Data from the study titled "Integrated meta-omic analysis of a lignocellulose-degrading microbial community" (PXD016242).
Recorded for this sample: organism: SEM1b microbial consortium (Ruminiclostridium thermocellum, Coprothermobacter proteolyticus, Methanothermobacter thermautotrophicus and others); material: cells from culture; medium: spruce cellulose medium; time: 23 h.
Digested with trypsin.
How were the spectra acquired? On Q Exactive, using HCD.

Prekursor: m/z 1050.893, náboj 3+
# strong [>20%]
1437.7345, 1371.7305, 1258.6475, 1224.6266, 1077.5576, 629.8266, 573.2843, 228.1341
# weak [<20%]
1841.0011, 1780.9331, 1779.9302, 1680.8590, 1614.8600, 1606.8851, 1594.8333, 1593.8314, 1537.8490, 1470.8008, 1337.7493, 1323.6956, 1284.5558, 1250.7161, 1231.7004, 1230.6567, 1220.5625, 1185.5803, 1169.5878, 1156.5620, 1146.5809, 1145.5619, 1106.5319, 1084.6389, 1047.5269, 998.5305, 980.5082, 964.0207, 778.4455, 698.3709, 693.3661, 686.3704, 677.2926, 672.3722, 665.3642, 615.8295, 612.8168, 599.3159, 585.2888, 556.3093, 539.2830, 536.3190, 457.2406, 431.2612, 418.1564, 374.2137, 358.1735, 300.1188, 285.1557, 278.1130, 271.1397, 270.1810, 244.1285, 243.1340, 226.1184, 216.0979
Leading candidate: INITGRLDDM(ox)LIVSGVNVFPSDIEYVVR
Posterior probability: 99%
Alternatives: none
PTMs: oxidation on M10 | Molecular formula: C140H228N36O44S | Monoisotopic mass: 3149.6431 Da | Intensity explained: 66% | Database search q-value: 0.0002 | From protein: Phenylacetate--CoA ligase (Cthe_2792, A3DJ62) | Protein's organism: Acetivibrio thermocellus | Neutral mass: 3149.657 Da | Residues whose order the peaks leave open: I1-N2, I3-D9, S21-D22, Y25-R28
Peak assignments: 226.1184 (internal VSG-H2O), 228.1341 (b2), 243.1340 (internal IE), 244.1285 (internal VSG), 271.1397 (internal GVN), 300.1188 (internal PSD), 358.1735 (internal SGVN), 374.2137 (internal M(ox)LI), 536.3190 (y4), 539.2830 (y9 2+), 573.2843 (b10 2+), 612.8168 (y10 2+), 629.8266 (b11 2+), 665.3642 (y5), 686.3704 (b12 2+), 778.4455 (y6), 964.0207 (b18 2+), 980.5082 (y8), 998.5305 (b9), 1077.5576 (y9), 1145.5619 (b10), 1224.6266 (y10), 1230.6567 (a11), 1258.6475 (b11), 1323.6956 (y11), 1371.7305 (b12), 1437.7345 (y12), 1470.8008 (b13), 1593.8314 (y14), 1594.8333 (y14 M+1), 1614.8600 (b15), 1680.8590 (y15), 1779.9302 (y16), 1780.9331 (y16 M+1)